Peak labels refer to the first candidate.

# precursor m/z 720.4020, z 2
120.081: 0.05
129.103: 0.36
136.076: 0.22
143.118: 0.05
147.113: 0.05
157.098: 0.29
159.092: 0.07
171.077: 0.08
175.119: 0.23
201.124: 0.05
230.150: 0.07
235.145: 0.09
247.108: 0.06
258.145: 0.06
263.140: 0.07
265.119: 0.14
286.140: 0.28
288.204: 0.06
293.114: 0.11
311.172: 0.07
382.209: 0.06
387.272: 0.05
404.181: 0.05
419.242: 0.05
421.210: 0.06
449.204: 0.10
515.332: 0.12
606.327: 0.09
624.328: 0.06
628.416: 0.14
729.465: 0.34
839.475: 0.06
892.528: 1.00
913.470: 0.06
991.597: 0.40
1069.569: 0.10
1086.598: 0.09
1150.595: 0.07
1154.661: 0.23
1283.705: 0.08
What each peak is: 129.103 (a2); 136.076 (immonium Y); 157.098 (b2); 175.119 (y1); 235.145 (internal YV-CO); 247.108 (internal YT-H2O); 258.145 (a3); 263.140 (internal YV); 265.119 (internal YT); 286.140 (b3); 288.204 (y2); 293.114 (internal EY); 387.272 (y3); 421.210 (a4); 449.204 (b4); 515.332 (y4); 628.416 (y5); 729.465 (y6); 892.528 (y7); 991.597 (y8); 1154.661 (y9); 1283.705 (y10)
Candidate sequences: {"GVEYVYTIQVLR": "99%"}
Theoretical neutral mass: 1438.7820 Da | Error: +5.2 ppm | Matched intensity: 80% | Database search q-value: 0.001 | Protein match: Fibronectin (FN1, P02751) | Position in protein: 1146-1157 | Organism: Homo sapiens | Termini: one end was not made by the enzyme | Residues whose order the peaks leave open: G1-V2

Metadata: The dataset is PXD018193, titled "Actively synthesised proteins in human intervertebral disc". The sample is from Homo sapiens. Experimental condition: material: nucleus pulposus; treatment: ex vivo explant culture with heavy arginine and lysine in hypoxia (1% oxygen); time: 7 days; medium: arginine- and lysine-free alpha-MEM with 10% dialysed FBS, Arg6 and Lys4. The digesting enzyme was trypsin. Acquired on Orbitrap Fusion Lumos with HCD.